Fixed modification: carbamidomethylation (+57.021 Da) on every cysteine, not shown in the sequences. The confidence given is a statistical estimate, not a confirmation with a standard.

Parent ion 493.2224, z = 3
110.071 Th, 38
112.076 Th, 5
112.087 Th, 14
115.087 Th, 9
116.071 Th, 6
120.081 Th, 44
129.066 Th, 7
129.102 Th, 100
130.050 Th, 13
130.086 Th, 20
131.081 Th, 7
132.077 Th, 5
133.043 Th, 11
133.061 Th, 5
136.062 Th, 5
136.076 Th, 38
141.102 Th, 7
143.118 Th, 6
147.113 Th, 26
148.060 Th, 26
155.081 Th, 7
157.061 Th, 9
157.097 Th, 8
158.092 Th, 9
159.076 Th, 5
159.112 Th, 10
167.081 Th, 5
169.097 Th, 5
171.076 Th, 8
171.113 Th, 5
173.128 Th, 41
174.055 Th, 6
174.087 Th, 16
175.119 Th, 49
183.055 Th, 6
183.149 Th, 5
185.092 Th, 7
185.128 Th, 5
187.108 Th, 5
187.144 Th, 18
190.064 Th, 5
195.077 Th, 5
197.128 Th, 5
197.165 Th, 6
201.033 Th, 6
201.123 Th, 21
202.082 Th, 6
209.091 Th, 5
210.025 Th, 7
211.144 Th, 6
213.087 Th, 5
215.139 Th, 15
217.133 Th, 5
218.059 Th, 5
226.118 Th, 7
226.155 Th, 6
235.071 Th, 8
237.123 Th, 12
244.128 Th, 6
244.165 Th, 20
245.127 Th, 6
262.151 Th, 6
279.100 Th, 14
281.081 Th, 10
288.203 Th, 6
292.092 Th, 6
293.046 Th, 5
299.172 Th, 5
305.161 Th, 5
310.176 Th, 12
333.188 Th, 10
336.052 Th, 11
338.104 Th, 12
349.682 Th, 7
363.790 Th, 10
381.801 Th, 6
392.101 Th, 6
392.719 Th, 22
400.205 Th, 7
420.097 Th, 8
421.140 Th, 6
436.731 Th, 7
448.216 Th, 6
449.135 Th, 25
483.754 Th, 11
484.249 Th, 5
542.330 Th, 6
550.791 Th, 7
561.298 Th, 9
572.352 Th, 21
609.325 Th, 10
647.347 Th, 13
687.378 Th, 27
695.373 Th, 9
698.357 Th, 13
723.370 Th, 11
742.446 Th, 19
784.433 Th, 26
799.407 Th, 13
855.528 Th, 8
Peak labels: y1 +R = 175.119, y2 +S = 262.151, y3 +A = 333.188, y4 +D = 448.216, y5 +L = 561.298, y6 +H = 698.357, y6^2 = 349.682, y7 +T = 799.407, y7^2 = 400.205, y10^2 +TSL = 550.791, b2 +GC = 218.059, y1-17 = 158.092, y2-17 = 245.127, a2 = 190.064, immonium H = 110.071, immonium R-17 = 112.087, immonium C(cam) = 133.043
Hits:
1. GCCTSLTHLDASR	99%
Precursor error: +0.3 ppm
Protein: Capping protein, Arp2/3 and myosin-I linker protein 2 (CARMIL2, Q6F5E8)
Position in protein: 427-439
Measured neutral mass: 1476.645 Da
Order not fixed by the main ion series: G1-C2, T4-L6

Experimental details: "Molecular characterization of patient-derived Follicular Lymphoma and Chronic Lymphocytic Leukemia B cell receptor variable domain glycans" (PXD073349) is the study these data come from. The sample originates from Homo sapiens. Sample details: material: B cell receptor immunoglobulin (gel band); isotype: IgM. Proteolytic enzyme: trypsin. Data were collected on Orbitrap Exploris 480.